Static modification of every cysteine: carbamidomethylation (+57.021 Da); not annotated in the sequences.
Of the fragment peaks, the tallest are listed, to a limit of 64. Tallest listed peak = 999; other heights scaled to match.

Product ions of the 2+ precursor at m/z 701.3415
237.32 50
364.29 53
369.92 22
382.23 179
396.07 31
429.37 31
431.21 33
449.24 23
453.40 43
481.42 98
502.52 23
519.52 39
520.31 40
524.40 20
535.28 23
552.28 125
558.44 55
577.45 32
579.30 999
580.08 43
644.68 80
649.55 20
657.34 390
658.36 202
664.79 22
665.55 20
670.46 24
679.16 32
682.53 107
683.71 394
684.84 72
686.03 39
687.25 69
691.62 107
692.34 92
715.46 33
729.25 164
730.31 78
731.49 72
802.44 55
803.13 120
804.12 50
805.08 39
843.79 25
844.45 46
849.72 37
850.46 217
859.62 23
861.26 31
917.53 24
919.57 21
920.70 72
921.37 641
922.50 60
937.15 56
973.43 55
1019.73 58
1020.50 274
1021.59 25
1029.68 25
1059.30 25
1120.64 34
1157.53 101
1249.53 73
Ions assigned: 579.30 (y9^2+), 921.37 (y7), 1020.50 (y8), 850.46 (y6), 382.23 (b3), 552.28 (b5), 1157.53 (y9), 481.42 (b4), 692.34 (precursor-18^2+), 1249.53 (b10), 922.50 (y7 iso1), 973.43 (b8), 364.29 (b3-18), 844.45 (b7), 1120.64 (b9), 715.46 (b6), 429.37 (y3), 1021.59 (y8 iso1)
Plausible peptides:
1. LMHVAYEEFEK[Label:13C(6)], probability 99%
Mods: a heavy SILAC label on K11; Formula: C58[13C]6H94N14O19S; Calculated monoisotopic mass: 1400.6742 Da; Source protein: Cytoplasmic dynein 1 heavy chain 1 (Dync1h1, Q9JHU4); Species: Mus musculus; Observed mass: 1400.668 Da

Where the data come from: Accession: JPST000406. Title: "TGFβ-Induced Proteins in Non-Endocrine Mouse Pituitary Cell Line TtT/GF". The origin of the sample is Mus musculus. The sample: strain: TtT/GF; material: cultured cells; silac mix: vehicle (light) and TGFβ (heavy); fraction: fraction 6. Proteolytic enzyme: trypsin. These spectra were measured on LTQ Orbitrap. Fragments were measured at unit resolution, so match them within 0.5 m/z.